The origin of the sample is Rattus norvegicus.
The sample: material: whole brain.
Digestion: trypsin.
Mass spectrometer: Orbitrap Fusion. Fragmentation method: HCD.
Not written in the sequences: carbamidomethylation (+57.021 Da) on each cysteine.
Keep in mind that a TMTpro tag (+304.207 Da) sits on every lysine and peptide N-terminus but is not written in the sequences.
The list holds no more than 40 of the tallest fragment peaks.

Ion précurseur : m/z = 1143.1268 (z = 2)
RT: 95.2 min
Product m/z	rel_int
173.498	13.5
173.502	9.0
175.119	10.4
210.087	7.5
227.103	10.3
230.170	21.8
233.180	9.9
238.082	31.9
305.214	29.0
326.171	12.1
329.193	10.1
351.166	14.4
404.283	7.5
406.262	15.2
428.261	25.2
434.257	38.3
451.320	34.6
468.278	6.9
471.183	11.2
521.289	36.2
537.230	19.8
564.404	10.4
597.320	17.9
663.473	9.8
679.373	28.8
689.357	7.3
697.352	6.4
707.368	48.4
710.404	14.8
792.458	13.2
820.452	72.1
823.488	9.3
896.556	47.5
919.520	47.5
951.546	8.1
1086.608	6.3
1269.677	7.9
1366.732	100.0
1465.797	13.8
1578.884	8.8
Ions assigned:
175.119: y1
329.193: y3
428.261: y4
896.556: y8
1269.677: y12
1366.732: y13
1465.797: y14
1578.884: y15
434.257: b1
521.289: b2
707.368: b3
820.452: b4
919.520: b5
689.357: b3-H2O
406.262: a1
679.373: a3
792.458: a4
471.183: int. PGSND
305.214: cleaved tag
Match: ESWLVPGSNDLLLEVGPR - 0.99
Modifications: only the fixed ones
Mass error: +0.1 ppm
Bond coverage: 10 of 17
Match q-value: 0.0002
Protein: Phosphoribosylformylglycinamidine synthase (Pfas, D4AB17)
Residues: 76-93